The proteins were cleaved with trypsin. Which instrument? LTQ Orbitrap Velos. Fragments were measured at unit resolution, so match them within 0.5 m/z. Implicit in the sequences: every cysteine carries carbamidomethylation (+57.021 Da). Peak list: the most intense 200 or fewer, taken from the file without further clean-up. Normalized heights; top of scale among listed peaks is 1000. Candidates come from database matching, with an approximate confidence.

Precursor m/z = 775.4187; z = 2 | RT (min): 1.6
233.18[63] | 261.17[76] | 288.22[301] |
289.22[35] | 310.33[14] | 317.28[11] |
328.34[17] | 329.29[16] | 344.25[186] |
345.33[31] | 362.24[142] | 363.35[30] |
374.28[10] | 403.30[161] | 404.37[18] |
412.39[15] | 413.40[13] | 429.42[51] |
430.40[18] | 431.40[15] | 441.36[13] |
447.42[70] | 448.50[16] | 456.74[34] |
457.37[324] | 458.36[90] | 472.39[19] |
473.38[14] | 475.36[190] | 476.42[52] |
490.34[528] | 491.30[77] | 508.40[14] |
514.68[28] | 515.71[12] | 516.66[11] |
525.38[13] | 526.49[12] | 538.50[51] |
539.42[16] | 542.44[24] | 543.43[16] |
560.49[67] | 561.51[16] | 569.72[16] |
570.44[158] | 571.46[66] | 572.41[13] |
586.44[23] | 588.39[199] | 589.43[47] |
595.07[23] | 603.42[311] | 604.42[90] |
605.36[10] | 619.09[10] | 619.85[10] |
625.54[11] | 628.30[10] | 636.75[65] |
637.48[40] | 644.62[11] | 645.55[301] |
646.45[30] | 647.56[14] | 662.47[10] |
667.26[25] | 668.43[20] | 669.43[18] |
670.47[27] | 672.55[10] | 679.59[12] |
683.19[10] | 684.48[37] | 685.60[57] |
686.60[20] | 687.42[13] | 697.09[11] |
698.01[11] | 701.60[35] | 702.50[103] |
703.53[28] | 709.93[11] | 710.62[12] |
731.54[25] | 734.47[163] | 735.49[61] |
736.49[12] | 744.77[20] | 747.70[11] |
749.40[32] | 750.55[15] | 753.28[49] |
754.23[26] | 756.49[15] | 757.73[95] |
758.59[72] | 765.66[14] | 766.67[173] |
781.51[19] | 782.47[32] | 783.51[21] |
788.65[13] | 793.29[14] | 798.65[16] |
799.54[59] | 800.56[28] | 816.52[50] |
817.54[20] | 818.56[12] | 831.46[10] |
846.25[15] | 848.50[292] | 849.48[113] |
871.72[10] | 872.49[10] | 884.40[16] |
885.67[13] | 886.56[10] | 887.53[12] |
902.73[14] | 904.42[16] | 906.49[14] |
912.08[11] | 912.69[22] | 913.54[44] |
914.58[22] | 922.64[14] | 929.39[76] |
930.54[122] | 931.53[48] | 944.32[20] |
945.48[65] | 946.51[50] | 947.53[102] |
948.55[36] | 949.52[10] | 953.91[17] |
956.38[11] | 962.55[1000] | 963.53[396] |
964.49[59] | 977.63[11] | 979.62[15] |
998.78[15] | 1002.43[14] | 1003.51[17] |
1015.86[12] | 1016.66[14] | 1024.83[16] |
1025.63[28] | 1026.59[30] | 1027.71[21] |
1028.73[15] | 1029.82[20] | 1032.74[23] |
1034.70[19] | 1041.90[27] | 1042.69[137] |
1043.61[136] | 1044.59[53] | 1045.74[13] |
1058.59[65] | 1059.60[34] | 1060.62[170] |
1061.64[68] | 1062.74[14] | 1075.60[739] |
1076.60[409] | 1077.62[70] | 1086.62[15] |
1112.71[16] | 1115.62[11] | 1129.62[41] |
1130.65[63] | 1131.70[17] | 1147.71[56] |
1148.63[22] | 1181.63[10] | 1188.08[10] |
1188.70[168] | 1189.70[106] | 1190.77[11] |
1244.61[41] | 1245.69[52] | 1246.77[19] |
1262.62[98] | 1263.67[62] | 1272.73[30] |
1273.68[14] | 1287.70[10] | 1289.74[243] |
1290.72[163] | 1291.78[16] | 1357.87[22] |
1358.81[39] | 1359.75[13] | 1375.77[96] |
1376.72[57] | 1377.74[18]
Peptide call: FITIINNMLSDIR
Estimated confidence: 0.99
Other possibilities: none
Monoisotopic mass: 1548.8334 Da; Precursor mass error: -6.8 ppm; Matched intensity: 77%; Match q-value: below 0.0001
Identified fragments:
- y2 +IR, 288.22
- y3 +D, 403.30
- y4 +S, 490.34
- y5 +L, 603.42
- y6 +M, 734.47
- y7 +N, 848.50
- y8 +N, 962.55
- y9 +I, 1075.60
- y10 +I, 1188.70
- y11 +T, 1289.74
- y11^2, 645.55
- b2 +FI, 261.17
- b3 +T, 362.24
- b4 +I, 475.36
- b5 +I, 588.39
- b6 +N, 702.50
- b7 +N, 816.52
- b8 +M, 947.53
- b9 +L, 1060.62
- b10 +S, 1147.71
- b11 +D, 1262.62
- b12 +I, 1375.77
- y8-NH3, 945.48
- y9-NH3, 1058.59
- y11-NH3, 1272.73
- b3-H2O, 344.25
- b4-H2O, 457.37
- b5-H2O, 570.44
- b6-H2O, 684.48
- b7-NH3, 799.54
- b8-NH3, 930.54
- b9-H2O, 1042.69
- b10-H2O, 1129.62
- b10-NH3, 1130.65
- b11-H2O, 1244.61
- b11-NH3, 1245.69
- b12-H2O, 1357.87
- b12-NH3, 1358.81
- a2, 233.18
- a4, 447.42
- a5, 560.49
- prec-H2O^2, 766.67
- b3 isotope, 363.35
- y3 isotope, 404.37
- b4-H2O isotope, 458.36
- b4 isotope, 476.42
- y4 isotope, 491.30
- b5-H2O isotope, 571.46
- b5 isotope, 589.43
- y5 isotope, 604.42
- b6 isotope, 703.53
- y6 isotope, 735.49
- b7-NH3 isotope, 800.56
- b7 isotope, 817.54
- y7 isotope, 849.48
- b8-NH3 isotope, 931.53
- y8-NH3 isotope, 946.51
- b8 isotope, 948.55
- y8 isotope, 963.53
- y9-NH3 isotope, 1059.60
- b9 isotope, 1061.64
- y9 isotope, 1076.60
- b10-NH3 isotope, 1131.70
- b10 isotope, 1148.63
- y10 isotope, 1189.70
- b11-NH3 isotope, 1246.77
- b11 isotope, 1263.67
- y11-NH3 isotope, 1273.68
- y11 isotope, 1290.72
- b12-NH3 isotope, 1359.75
- b12 isotope, 1376.72